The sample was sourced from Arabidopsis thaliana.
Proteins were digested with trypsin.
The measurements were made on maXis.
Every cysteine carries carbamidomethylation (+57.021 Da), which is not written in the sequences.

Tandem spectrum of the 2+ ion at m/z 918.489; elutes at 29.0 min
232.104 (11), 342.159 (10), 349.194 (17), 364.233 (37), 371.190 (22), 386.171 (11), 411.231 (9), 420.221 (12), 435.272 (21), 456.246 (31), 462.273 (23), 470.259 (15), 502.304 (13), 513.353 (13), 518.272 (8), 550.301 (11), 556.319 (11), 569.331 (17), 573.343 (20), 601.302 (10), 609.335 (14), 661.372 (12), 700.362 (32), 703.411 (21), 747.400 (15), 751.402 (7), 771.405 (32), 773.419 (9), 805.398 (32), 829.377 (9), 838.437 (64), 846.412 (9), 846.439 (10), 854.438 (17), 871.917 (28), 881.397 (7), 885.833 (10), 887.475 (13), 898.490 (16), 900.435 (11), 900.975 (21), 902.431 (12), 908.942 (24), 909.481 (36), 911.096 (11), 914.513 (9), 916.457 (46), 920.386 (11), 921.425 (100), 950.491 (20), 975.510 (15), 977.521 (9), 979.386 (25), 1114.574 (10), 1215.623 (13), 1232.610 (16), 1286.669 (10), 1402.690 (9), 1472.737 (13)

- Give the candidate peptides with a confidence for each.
  ILHADATLDSDGNPIRK - fairly high

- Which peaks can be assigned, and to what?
  513.353 = y4, 1114.574 = y10, 1215.623 = y11, 1286.669 = y12, 1472.737 = y14, 805.398 = y15^2, 364.233 = b3, 435.272 = b4, 550.301 = b5, 950.491 = b9, 909.481 = prec-H2O^2

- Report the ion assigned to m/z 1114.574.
  The peak at m/z 1114.574 is the ion y10, which here means the last 10 residues (LDSDGNPIRK), charge 1+.

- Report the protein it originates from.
  External alternative NAD(P)H-ubiquinone oxidoreductase B4, mitochondrial (NDB4, Q9SKT7), residues 47 to 63 (other genes whose proteins hold it: 2).